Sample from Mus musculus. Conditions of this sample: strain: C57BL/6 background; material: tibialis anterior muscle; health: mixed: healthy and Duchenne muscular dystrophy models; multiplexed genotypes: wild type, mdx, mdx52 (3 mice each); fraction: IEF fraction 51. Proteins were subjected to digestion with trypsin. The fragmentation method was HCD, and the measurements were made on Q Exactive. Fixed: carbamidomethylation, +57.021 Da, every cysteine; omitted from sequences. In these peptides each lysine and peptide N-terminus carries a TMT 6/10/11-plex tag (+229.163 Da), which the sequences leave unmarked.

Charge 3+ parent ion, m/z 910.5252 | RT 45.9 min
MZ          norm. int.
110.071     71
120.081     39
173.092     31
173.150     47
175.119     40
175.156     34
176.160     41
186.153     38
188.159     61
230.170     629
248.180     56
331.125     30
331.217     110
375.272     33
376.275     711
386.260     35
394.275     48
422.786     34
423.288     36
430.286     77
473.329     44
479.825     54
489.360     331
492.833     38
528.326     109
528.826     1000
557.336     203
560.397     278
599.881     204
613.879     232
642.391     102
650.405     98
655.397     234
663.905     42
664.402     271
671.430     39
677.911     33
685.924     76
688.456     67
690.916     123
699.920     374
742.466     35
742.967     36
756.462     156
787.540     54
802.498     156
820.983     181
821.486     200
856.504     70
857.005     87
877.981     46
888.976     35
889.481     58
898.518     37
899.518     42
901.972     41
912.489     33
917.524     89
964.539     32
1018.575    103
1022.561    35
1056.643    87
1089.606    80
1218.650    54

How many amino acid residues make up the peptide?
20 residues long.

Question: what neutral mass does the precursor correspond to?
2728.554 Da. Working: subtract the proton mass 1.00728 from the m/z, then multiply by 3.

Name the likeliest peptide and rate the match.
TVKGPDGLTALEATDNQAIK (99%)

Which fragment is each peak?
b6++ (528.826), y1+ (376.275), cleaved tag (230.170), b10++ (699.920), y2+ (489.360), y3+ (560.397), b9++ (664.402), b9-H2O++ (655.397), b8++ (613.879), b7++ (557.336), b12++ M+1 (821.486), b12++ (820.983), b11++ (756.462), y5+ (802.498), b10-H2O++ (690.916), b1+ (331.217), y7+ (1018.575), y6+ (917.524), b13++ M+1 (857.005), b6+ (1056.643), y8+ (1089.606), b2+ (430.286), b13++ (856.504), y4+ (688.456), y9+ (1218.650), b3+ (787.540), b3++ (394.275), y6-H2O+ (899.518), y4-NH3+ (671.430), b14-NH3++ (898.518), b4++ M+1 (423.288), b4++ (422.786), b15++ (964.539), internal-TA (173.092), internal-TDN (331.125)